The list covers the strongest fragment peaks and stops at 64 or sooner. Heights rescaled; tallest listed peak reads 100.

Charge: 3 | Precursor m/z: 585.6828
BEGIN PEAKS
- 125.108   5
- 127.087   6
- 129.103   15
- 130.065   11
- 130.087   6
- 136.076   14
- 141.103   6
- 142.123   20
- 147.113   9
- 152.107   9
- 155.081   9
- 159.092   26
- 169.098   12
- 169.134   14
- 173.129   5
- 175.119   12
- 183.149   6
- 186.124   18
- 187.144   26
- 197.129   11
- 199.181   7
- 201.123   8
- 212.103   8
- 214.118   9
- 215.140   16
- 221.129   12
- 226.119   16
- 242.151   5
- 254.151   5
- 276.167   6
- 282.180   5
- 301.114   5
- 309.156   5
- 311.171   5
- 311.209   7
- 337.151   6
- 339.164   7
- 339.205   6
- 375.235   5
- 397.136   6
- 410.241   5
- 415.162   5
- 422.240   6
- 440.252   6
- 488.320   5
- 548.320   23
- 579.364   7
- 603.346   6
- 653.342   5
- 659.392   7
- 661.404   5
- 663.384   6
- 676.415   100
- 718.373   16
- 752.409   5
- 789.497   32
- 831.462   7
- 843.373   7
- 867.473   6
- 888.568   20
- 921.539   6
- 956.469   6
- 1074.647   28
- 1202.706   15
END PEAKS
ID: LTGPALQWVIPYIRK
ID confidence: 99%
PTMs: none; Chemical formula: C85H135N21O19; Theoretical neutral mass: 1754.0243 Da; From protein: Retrotransposon Gag-like protein 8A (RTL8A, Q9BWD3); Position in protein: 72-86; Protein's organism: Homo sapiens; Observed mass: 1754.027 Da
Labelled peaks: 127.087 internal GP-CO, 129.103 y1-H2O, 130.087 y1-NH3, 136.076 imm(Y), 141.103 internal PA-CO, 147.113 y1, 155.081 internal GP, 159.092 imm(W), 169.098 internal PA, 187.144 a2, 197.129 b2-H2O, 215.140 b2, 226.119 internal GPA, 242.151 internal LQ, 254.151 b3-H2O, 282.180 internal PAL, 339.205 internal GPAL, 410.241 internal PALQ, 422.240 b5-H2O, 440.252 b5, 579.364 y4, 659.392 y5-NH3, 663.384 b7-H2O, 676.415 y5, 789.497 y6, 867.473 b8, 888.568 y7, 1074.647 y8, 1202.706 y9

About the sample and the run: Sample species: Homo sapiens. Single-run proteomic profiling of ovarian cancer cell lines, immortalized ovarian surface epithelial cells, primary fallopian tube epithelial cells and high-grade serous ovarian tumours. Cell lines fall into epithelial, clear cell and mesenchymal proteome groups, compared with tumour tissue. Recorded for this sample: material: cell line; strain: OVCAR5. Enzyme used for proteolysis: trypsin. Tandem mass spectra were obtained by HCD.